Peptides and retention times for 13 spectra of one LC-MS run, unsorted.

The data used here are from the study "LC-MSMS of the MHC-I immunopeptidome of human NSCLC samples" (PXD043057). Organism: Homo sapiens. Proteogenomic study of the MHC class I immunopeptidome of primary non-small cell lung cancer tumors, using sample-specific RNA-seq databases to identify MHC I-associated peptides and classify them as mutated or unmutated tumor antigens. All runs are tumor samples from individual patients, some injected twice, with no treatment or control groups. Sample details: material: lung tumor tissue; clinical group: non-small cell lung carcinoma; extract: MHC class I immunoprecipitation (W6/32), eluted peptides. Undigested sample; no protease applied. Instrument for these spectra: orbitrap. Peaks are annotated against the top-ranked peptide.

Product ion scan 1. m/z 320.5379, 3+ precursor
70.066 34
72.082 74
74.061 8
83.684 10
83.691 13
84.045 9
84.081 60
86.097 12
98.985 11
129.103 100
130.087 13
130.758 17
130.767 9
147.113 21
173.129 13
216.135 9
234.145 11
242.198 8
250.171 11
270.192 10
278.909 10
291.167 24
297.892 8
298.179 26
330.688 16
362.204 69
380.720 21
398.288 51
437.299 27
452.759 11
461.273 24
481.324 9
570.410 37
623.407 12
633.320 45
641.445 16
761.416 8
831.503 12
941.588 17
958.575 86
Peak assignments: 147.113: y(1), 74.061: y(1)++, 234.145: y(2), 291.167: y(3), 362.204: y(4), 461.273: y(5), 270.192: b(2), 398.288: b(3), 250.171: b(4)++, 129.103: y(1)-H2O, 130.087: y(1)-NH3, 216.135: y(2)-H2O, 481.324: b(4)-H2O, 242.198: a(2), 72.082: imm. V, 84.081: imm. K-NH3, 86.097: imm. L/I
Ranking: {"RLKTVAGSK": 0.99}
Recorded at 15.2 min

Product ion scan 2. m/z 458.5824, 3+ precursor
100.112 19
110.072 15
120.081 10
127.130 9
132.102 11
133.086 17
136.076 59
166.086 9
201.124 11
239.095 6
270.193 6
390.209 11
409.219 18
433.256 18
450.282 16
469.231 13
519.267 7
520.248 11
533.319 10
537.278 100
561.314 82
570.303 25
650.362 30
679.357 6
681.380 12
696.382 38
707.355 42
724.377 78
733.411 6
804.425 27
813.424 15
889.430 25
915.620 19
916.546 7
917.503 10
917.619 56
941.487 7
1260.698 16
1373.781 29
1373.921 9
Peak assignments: 166.086: y(1), 409.219: y(3), 537.278: y(4), 650.362: y(5), 813.424: y(6), 941.487: y(7), 270.193: b(2), 433.256: b(3), 561.314: b(4), 724.377: b(5), 519.267: y(4)-H2O, 520.248: y(4)-NH3, 707.355: b(5)-NH3, 533.319: a(4), 696.382: a(5), 120.081: imm. F, 136.076: imm. Y
Ranking: {"RIYQYIQSRF": 0.99}
Recorded at 60.5 min

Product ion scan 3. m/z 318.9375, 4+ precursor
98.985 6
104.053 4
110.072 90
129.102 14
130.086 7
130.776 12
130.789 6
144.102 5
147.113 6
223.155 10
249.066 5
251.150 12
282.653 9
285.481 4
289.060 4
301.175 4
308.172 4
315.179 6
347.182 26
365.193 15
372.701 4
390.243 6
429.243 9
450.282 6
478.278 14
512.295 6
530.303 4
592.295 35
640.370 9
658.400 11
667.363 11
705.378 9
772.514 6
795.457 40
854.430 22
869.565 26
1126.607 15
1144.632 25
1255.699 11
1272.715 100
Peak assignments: 147.113: y(1), 658.400: y(5), 795.457: y(6), 251.150: b(2), 365.193: b(3), 478.278: b(4), 308.172: b(5)++, 129.102: y(1)-H2O, 130.086: y(1)-NH3, 347.182: b(3)-H2O, 223.155: a(2), 450.282: a(4), 512.295: internal QLRN, 110.072: imm. H
Ranking: {"HINIHQLRNK": 0.99}
Recorded at 29.1 min

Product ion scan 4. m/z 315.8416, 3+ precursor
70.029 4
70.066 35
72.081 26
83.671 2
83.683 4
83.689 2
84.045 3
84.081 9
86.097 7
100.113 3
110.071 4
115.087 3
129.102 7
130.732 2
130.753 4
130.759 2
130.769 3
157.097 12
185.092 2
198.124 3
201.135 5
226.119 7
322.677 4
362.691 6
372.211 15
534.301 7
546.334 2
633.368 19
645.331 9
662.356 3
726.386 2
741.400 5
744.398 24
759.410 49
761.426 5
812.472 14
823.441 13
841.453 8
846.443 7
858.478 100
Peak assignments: 546.334: y(5), 633.368: y(6), 761.426: y(7), 858.478: y(8), 185.092: b(2), 741.400: b(7), 744.398: y(7)-NH3, 372.211: y(7)-H2O++, 841.453: y(8)-NH3, 362.691: b(7)-NH3++, 157.097: a(2), 198.124: internal PQ-CO, 226.119: internal PQ, 70.066: imm. P, 72.081: imm. V, 84.045: imm. Q-NH3, 84.081: imm. K-NH3
Ranking: {"SPQSGRKSV": 0.99}
Recorded at 14.2 min

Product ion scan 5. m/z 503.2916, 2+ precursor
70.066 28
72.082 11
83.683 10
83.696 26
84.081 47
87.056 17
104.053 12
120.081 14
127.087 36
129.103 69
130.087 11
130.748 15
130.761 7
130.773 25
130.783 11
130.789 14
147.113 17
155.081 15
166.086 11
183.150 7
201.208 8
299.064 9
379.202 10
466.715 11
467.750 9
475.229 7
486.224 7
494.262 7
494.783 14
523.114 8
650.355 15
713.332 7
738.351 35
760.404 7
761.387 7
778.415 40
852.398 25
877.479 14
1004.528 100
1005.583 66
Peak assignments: 147.113: y(1), 379.202: y(3), 650.355: y(6), 778.415: y(7), 877.479: y(8), 129.103: y(1)-H2O, 130.087: y(1)-NH3, 760.404: y(7)-H2O, 761.387: y(7)-NH3, 494.783: parent-NH3++, 1005.583: parent, 72.082: imm. V, 84.081: imm. K-NH3, 104.053: imm. M
Ranking: {"KVQTAVTMK": 0.99}
Recorded at 28.6 min

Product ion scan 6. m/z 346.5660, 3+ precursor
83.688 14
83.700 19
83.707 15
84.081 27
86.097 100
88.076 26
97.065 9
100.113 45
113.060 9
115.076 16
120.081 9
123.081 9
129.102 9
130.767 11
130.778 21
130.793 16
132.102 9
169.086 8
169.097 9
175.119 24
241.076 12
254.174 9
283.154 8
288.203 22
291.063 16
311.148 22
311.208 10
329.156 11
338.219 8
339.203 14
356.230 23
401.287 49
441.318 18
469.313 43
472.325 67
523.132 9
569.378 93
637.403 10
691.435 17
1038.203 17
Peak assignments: 175.119: y(1), 288.203: y(2), 401.287: y(3), 472.325: y(4), 569.378: y(5), 356.230: b(3), 469.313: b(4), 637.403: b(6), 338.219: b(3)-H2O, 339.203: b(3)-NH3, 441.318: a(4), 169.097: internal PA, 84.081: imm. K-NH3, 86.097: imm. L/I
Ranking: {"KLNIPAILR": 0.99}
Recorded at 69.4 min

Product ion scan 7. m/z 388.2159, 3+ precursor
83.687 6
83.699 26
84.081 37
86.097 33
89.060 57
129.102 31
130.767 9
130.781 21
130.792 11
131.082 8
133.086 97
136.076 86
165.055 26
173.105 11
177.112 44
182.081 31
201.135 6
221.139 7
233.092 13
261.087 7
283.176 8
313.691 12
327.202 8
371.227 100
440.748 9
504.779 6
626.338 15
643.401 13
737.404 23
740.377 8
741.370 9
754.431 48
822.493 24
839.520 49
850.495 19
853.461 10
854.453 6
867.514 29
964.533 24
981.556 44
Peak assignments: 182.081: y(1), 313.691: b(5)++, 754.431: b(6), 867.514: b(7), 981.556: b(8), 737.404: b(6)-NH3, 850.495: b(7)-NH3, 964.533: b(8)-NH3, 839.520: a(7), 84.081: imm. K-NH3, 86.097: imm. L/I, 136.076: imm. Y
Ranking: {"KLNNRQLNY": 0.98}
Recorded at 36.2 min

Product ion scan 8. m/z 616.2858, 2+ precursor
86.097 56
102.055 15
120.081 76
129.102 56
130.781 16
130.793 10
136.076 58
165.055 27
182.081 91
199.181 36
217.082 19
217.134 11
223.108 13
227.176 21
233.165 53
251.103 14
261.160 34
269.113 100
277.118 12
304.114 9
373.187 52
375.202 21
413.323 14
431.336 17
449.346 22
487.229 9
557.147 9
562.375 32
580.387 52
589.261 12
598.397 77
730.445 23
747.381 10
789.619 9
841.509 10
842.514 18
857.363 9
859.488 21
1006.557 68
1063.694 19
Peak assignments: 182.081: y(1), 269.113: y(2), 857.363: y(7), 261.160: b(2), 375.202: b(3), 747.381: b(6), 251.103: y(2)-H2O, 233.165: a(2), 217.082: internal SE, 304.114: internal SES, 373.187: internal PFQ, 487.229: internal NPFQ, 589.261: internal PFQSE, 86.097: imm. L/I, 102.055: imm. E, 120.081: imm. F, 136.076: imm. Y
Ranking: {"FLNPFQSESY": 0.99}
Recorded at 80.4 min

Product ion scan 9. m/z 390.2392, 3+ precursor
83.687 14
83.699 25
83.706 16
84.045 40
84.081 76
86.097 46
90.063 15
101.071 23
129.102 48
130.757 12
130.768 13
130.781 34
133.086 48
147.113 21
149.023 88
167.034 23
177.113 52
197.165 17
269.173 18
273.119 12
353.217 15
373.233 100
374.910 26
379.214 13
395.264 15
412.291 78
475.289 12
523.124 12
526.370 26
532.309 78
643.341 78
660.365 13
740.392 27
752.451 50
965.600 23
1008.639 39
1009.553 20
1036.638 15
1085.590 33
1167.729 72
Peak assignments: 147.113: y(1), 475.289: y(4), 532.309: y(5), 660.365: y(6), 379.214: y(7)++, 412.291: b(4), 129.102: y(1)-H2O, 643.341: y(6)-NH3, 740.392: y(7)-NH3, 395.264: b(4)-NH3, 273.119: internal GNT, 84.045: imm. Q-NH3, 84.081: imm. K-NH3, 86.097: imm. L/I, 101.071: imm. Q
Ranking: {"KILGPQGNTIK": 0.99}
Recorded at 35.7 min

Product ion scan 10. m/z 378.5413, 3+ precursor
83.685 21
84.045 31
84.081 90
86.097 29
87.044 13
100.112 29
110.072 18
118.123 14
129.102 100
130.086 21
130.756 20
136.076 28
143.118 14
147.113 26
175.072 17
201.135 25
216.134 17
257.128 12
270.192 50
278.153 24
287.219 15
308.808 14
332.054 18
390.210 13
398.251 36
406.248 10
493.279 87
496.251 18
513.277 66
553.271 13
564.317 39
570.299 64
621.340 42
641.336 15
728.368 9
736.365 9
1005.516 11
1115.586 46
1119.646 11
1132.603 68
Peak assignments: 147.113: y(1), 278.153: y(2), 406.248: y(3), 493.279: y(4), 564.317: y(5), 621.340: y(6), 736.365: y(7), 270.192: b(2), 398.251: b(3), 513.277: b(4), 570.299: b(5), 641.336: b(6), 728.368: b(7), 129.102: y(1)-H2O, 130.086: y(1)-NH3, 496.251: b(4)-NH3, 553.271: b(5)-NH3, 216.134: internal SK, 84.045: imm. Q-NH3, 84.081: imm. K-NH3, 86.097: imm. L/I
Ranking: {"RLQDGASKMK": 0.99}
Recorded at 19.3 min

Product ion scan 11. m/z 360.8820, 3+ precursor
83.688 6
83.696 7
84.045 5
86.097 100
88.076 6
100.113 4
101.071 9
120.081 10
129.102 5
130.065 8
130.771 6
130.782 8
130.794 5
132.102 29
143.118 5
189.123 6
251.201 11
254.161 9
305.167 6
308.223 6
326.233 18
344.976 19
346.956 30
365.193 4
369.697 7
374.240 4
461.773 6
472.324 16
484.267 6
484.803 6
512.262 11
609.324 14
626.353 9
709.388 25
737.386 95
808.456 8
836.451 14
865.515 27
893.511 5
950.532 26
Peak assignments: 132.102: y(1), 254.161: b(2), 609.324: b(5), 305.167: b(5)++, 737.386: b(6), 836.451: b(7), 709.388: a(6), 808.456: a(7), 84.045: imm. Q-NH3, 86.097: imm. L/I, 101.071: imm. Q, 120.081: imm. F
Ranking: {"RPHAFQVIL": 0.98}
Recorded at 69.4 min

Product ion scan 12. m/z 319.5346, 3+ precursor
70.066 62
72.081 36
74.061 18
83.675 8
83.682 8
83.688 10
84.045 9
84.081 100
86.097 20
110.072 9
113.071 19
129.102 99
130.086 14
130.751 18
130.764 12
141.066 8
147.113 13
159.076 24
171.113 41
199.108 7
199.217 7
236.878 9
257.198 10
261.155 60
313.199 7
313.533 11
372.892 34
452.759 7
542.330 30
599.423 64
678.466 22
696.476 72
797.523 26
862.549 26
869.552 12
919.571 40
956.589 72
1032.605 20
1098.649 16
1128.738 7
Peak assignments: 147.113: y(1), 74.061: y(1)++, 542.330: y(5), 869.552: y(8), 159.076: b(2), 129.102: y(1)-H2O, 130.086: y(1)-NH3, 141.066: b(2)-H2O, 313.533: parent-H2O+++, 956.589: parent, 70.066: imm. P, 72.081: imm. V, 84.045: imm. Q-NH3, 84.081: imm. K-NH3
Ranking: {"SAKKPAVQK": 0.99}
Recorded at 12.7 min

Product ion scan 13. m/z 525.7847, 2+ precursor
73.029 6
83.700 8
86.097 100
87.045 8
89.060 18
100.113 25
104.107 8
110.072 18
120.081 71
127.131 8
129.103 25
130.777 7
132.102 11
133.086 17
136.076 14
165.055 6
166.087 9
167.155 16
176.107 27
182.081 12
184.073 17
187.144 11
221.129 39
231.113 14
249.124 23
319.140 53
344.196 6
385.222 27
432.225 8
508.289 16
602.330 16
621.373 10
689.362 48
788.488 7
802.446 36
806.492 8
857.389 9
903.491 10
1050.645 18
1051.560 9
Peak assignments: 182.081: y(1), 319.140: y(2), 432.225: y(3), 602.330: y(5), 689.362: y(6), 802.446: y(7), 903.491: y(8), 249.124: b(2), 231.113: b(2)-H2O, 344.196: b(3)-H2O, 221.129: a(2), 86.097: imm. L/I, 110.072: imm. H, 120.081: imm. F, 136.076: imm. Y
Ranking: {"FTISGLIHY": 0.99}
Recorded at 82.0 min